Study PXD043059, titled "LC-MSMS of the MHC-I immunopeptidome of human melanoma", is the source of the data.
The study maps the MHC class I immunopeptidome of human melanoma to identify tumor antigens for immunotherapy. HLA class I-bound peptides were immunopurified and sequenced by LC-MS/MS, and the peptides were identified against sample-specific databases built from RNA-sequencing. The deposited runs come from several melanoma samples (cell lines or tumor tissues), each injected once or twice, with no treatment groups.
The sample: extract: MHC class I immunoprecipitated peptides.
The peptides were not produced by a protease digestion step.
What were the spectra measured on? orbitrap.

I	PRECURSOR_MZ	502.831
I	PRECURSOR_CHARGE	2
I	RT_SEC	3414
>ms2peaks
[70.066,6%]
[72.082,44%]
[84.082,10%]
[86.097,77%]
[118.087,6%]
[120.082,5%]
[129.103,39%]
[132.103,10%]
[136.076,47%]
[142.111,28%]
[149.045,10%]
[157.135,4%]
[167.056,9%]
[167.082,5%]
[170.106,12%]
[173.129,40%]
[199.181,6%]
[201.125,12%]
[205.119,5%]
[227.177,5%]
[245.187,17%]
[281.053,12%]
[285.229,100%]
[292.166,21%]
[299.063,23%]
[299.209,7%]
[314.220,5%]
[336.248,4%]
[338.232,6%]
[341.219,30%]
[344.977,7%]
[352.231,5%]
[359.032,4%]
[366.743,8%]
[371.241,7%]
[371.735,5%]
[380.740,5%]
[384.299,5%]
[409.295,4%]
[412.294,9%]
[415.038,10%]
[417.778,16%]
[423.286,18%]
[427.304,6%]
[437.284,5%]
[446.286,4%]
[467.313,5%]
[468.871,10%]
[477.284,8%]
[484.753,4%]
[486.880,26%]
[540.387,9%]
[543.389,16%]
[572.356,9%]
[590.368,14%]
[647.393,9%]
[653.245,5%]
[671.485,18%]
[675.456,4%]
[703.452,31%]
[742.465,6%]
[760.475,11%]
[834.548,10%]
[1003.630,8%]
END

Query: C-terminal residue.
That is leucine or isoleucine (L/I).

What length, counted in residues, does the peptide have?
9 amino acid residues.

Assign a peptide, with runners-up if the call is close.
YVAKKLGLL
Certainty: 99%

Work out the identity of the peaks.
72.082: imm(V); 84.082: imm(K-17); 86.097: imm(L/I); 132.103: y1; 136.076: imm(Y); 227.177: y2-18; 245.187: y2; 299.209: internal VAK; 336.248: y6^2; 352.231: b6^2; 371.735: b7-18^2; 380.740: b7^2; 412.294: internal KLGL; 427.304: internal VAKK; 437.284: b8^2; 543.389: y5; 572.356: b5-18; 590.368: b5; 671.485: y6; 675.456: a6; 703.452: b6; 742.465: b7-18; 760.475: b7

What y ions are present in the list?
y1, y2, y5 and y6.

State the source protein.
Protein YIF1A (YIF1A, O95070), residues 101 to 109.

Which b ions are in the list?
b5, b6, b7 and b8.